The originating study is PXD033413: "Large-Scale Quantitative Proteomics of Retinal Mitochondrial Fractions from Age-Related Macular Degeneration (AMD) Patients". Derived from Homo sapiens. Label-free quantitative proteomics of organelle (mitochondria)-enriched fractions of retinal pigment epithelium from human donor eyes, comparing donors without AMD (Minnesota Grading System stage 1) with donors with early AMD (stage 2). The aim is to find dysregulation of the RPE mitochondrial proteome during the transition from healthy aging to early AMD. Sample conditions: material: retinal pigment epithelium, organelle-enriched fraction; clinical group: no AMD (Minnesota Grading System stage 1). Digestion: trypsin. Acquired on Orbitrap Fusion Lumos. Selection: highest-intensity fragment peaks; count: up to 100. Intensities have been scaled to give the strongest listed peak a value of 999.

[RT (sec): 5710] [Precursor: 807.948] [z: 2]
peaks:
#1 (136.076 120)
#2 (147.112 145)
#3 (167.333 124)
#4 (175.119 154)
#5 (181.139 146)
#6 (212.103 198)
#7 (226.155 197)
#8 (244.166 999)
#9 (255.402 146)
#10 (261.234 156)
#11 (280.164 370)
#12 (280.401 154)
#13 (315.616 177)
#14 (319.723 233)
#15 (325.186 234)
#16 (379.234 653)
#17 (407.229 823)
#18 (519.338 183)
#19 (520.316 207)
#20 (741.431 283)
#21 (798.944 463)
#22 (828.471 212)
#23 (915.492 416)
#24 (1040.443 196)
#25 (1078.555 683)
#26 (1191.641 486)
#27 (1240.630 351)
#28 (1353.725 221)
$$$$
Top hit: QPVVIYSSPGVMLPK (0.99)
Mods: none
Molecular formula: C75H123N17O20S
Calculated mass: 1613.8851 Da
Matched intensity: 64%
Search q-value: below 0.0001
Protein match: Carnitine O-acetyltransferase (CRAT, P43155)
Protein's organism: Homo sapiens
Order not fixed by the main ion series: Q1-V3, P9-L13
Identified fragments: 136.076 imm Y, 147.112 y1, 226.155 y2-18, 244.166 y2, 325.186 b3, 407.229 b4-17, 520.316 b5-17, 741.431 y7, 798.944 precursor-18^2+, 915.492 y9, 1078.555 y10, 1191.641 y11, 1240.630 b12-18, 1353.725 b13-18